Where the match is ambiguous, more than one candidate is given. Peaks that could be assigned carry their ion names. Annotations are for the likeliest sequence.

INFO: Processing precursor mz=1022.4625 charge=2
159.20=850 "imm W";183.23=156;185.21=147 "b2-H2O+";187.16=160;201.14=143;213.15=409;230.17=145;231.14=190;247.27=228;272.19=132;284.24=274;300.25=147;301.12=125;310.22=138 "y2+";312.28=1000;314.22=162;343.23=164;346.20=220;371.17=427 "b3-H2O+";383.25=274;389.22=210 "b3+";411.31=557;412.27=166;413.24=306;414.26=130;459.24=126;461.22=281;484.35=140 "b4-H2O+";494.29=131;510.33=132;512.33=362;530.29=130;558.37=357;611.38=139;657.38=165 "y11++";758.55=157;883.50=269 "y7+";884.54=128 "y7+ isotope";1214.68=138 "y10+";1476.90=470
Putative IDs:
1) DSWLNDVSDEPFTDLYK, 90%
Mods: none; Error: -0.2 ppm; Explained intensity: 26%; Backbone bonds with an ion: 5 of 16; Source protein: Sortilin-related receptor (408987, A0A7M7H280); Organism: Apis mellifera; Observed mass: 2042.910 Da

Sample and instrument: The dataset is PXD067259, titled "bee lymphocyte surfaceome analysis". organism=Apis mellifera. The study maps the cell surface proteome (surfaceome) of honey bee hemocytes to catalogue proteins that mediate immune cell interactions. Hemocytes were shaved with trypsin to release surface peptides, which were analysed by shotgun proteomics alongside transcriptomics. Conditions of this sample: material: hemocytes; extract: cell-surface tryptic shaving peptides. enzyme=trypsin. Which instrument and fragmentation? Orbitrap Exploris 240 and HCD. Fragments were measured at unit resolution, so match them within 0.5 m/z.